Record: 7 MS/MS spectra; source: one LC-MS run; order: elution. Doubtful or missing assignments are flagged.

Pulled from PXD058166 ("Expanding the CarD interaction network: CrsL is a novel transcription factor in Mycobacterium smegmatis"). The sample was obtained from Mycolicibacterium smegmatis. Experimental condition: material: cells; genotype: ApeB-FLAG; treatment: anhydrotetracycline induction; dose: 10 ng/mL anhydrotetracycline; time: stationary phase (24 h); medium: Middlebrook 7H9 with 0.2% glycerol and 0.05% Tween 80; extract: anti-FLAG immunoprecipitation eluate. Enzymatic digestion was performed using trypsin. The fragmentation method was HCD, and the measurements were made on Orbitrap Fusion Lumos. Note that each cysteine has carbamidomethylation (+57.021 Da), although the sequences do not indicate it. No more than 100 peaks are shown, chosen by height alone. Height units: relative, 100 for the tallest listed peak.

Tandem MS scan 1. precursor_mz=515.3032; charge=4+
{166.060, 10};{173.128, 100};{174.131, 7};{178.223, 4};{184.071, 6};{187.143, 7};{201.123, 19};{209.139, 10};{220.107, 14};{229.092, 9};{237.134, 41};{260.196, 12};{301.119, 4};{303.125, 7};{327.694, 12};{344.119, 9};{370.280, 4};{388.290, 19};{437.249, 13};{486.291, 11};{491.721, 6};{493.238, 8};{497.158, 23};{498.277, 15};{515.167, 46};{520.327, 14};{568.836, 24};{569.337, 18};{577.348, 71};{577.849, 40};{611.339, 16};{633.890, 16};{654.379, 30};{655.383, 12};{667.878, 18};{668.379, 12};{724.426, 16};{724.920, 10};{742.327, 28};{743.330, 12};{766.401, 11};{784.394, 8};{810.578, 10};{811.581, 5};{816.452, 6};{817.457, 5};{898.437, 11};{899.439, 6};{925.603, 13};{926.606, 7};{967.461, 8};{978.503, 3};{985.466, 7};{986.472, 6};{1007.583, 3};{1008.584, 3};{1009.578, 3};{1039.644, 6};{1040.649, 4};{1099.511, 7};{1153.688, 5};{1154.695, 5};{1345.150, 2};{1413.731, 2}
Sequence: RGGGVALLLSNIREHGAPIK
How sure: 90%
Other candidates: nothing close
Explained intensity: 10%
Bond coverage: 5 of 19
Protein: Ribonucleoside-diphosphate reductase subunit alpha 1 (nrdE1, P0CG99)
Assignments:
mz,ion
667.878,y12++
611.339,y11++
724.426,y13++
498.277,b6
260.196,y2
668.379,y12++ 13C

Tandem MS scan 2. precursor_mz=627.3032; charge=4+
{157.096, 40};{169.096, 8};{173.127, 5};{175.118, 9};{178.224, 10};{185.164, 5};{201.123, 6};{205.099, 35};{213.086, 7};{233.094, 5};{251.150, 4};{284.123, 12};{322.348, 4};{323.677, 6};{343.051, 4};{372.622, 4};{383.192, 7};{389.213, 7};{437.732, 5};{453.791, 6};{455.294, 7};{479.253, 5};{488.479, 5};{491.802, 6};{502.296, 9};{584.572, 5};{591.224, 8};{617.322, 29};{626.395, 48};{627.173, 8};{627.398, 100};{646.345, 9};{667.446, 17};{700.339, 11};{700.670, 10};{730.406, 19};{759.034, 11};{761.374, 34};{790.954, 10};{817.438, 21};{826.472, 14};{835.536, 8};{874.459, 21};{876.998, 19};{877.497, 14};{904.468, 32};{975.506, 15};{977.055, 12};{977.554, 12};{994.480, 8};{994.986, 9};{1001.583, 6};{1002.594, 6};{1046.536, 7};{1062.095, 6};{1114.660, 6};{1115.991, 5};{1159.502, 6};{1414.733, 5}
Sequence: TMGTQADYSHEVAQIIDDEVRK
How sure: 90%
Other candidates: nothing close
Explained intensity: 18%
Bond coverage: 6 of 21
Protein: ATP-dependent zinc metalloprotease FtsH (ftsH, I7GG40)
Assignments:
mz,ion
205.099,a2
761.374,y6
874.459,y7
994.986,y17++ 13C
646.345,y5
994.480,y17++
323.677,y5++
233.094,b2
437.732,y7++
1414.733,y12

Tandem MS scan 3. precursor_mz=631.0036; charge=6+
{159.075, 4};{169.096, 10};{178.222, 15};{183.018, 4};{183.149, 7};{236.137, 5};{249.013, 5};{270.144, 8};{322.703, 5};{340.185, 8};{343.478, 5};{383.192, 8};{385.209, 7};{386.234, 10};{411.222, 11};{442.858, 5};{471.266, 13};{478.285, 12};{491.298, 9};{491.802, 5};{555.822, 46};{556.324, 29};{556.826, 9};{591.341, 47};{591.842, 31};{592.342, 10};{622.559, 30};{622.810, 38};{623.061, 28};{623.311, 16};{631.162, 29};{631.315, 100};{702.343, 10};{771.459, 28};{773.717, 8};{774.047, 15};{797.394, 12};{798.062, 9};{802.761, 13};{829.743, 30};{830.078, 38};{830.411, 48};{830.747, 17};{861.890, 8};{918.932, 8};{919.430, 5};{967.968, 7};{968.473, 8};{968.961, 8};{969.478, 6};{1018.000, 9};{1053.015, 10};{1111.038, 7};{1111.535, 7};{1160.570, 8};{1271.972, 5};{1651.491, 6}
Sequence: RLHAPPVPLEALPAVDAVVISHDHYDHLDIDTVR
How sure: 90%
Other candidates: nothing close
Explained intensity: 54%
Bond coverage: 11 of 33
Protein: Zn-dependent hydrolase of the beta-lactamase fold-like protein (MSMEI_5488, I7FSV3)
Assignments:
mz,ion
830.411,y22+++ 13C2
591.341,b11++
555.822,b10++
830.078,y22+++ 13C
591.842,b11++ 13C
829.743,y22+++
556.324,b10++ 13C
771.459,b7
830.747,y22+++ 13C3
774.047,y20+++ 13C
797.394,y21+++
478.285,b4
411.222,internal PLEA
169.096,internal AP
702.343,y18+++
386.234,b7++
592.342,b11++ 13C2
1053.015,y18++
491.298,b9++
556.826,b10++ 13C2
773.717,y20+++
340.185,internal PLE
968.473,y16++ 13C
383.192,internal PAVD
861.890,y14++
967.968,y16++
385.209,internal VDAV
491.802,b9++ 13C

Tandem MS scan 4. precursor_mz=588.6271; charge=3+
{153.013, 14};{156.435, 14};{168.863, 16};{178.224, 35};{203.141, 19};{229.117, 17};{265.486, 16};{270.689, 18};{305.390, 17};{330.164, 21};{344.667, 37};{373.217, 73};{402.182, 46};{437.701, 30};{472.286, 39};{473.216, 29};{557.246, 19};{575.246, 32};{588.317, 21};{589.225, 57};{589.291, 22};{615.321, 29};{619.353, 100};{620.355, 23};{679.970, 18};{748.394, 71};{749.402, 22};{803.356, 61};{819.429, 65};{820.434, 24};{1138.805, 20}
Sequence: VM(ox)AADAIDAAAEFVPTR
How sure: 90%
Other candidates: nothing close
Explained intensity: 51%
Bond coverage: 7 of 16
Protein: Glycerol-3-phosphate dehydrogenase (MSMEG_1736, A0QT70)
Assignments:
mz,ion
619.353,y5
373.217,y3
748.394,y6
819.429,y7
803.356,b8
472.286,y4
575.246,b6
820.434,y7 13C
620.355,y5 13C
749.402,y6 13C
229.117,internal ID

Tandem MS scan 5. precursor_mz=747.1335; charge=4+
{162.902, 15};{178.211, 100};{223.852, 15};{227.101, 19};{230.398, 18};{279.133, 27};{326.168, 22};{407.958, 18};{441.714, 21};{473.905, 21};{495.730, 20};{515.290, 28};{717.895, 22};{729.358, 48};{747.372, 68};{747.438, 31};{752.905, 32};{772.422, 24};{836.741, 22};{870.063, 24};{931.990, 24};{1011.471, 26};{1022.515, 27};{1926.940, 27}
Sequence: ELREDPAAELDELAALYEGKGLSPATAR
How sure: 60%
Other candidates: nothing close
Assignments:
mz,ion
752.905,y15++
515.290,y5
1011.471,b9
772.422,y8
441.714,b8++

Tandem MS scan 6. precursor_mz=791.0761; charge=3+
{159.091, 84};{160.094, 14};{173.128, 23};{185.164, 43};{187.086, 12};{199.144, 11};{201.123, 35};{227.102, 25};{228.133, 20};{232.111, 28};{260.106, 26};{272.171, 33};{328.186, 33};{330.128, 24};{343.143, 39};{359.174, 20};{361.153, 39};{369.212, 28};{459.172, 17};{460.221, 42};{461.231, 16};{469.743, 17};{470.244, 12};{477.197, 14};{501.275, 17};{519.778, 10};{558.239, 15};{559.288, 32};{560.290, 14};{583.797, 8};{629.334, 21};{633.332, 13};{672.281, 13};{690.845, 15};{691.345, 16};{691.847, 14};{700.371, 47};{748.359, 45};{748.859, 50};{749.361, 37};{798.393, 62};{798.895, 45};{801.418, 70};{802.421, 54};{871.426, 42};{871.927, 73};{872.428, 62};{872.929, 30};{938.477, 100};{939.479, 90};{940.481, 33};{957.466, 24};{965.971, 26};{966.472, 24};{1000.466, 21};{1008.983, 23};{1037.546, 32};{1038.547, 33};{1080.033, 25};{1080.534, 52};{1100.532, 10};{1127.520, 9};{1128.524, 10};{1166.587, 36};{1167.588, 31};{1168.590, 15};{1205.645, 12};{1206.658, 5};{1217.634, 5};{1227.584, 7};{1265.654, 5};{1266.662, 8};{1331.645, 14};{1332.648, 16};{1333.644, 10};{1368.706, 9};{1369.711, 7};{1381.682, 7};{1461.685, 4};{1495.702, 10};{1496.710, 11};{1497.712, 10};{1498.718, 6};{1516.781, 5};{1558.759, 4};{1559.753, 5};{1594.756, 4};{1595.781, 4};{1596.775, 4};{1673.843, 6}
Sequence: IVDLQEGTFYADLIFDRDIK
How sure: 90%
Other candidates: nothing close
Explained intensity: 18%
Bond coverage: 6 of 19
Protein: BFN domain-containing protein (MSMEG_3645, A0QYG0)
Assignments:
mz,ion
1080.534,y18++ 13C
185.164,a2
1166.587,b10
328.186,b3
559.288,y9-NH3++
1167.588,b10 13C
965.971,y16++
1080.033,y18++
966.472,y16++ 13C
957.466,y16-NH3++
629.334,y5-NH3
1168.590,b10 13C2
1205.645,y10
1368.706,y11
1369.711,y11 13C
1673.843,y14
1206.658,y10 13C
Probably mixed in: VTCVVVDISKDDPEVQFSWFVDDVEVHTAQTQPR/5 at m/z 789.99, with b2 201.123, y2 272.171, b3 361.153, b4 460.221, y4 501.275, y6 700.371, y7 801.418, y8 938.477, y9 1037.546, y11 1265.654, b12 1331.645, y13 1495.702

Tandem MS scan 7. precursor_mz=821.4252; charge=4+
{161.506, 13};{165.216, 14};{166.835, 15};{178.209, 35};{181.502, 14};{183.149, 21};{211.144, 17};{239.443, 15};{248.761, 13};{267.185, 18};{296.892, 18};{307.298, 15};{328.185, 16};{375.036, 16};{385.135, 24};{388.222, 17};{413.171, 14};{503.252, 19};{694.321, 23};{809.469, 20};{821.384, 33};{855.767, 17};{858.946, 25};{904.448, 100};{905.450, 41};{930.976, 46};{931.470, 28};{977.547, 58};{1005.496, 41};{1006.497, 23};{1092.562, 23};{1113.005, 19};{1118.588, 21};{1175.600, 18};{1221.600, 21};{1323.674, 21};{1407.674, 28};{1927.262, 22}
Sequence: DASEVLGPIEQALVGSPIVDAEDPVELGHVAR
How sure: 60%
Other candidates: nothing close
Assignments:
mz,ion
977.547,y9
930.976,y18++
1407.674,y13
931.470,y18++ 13C
858.946,y16++
385.135,b4-H2O
1092.562,y10
1323.674,b13
1221.600,y11
328.185,internal IVD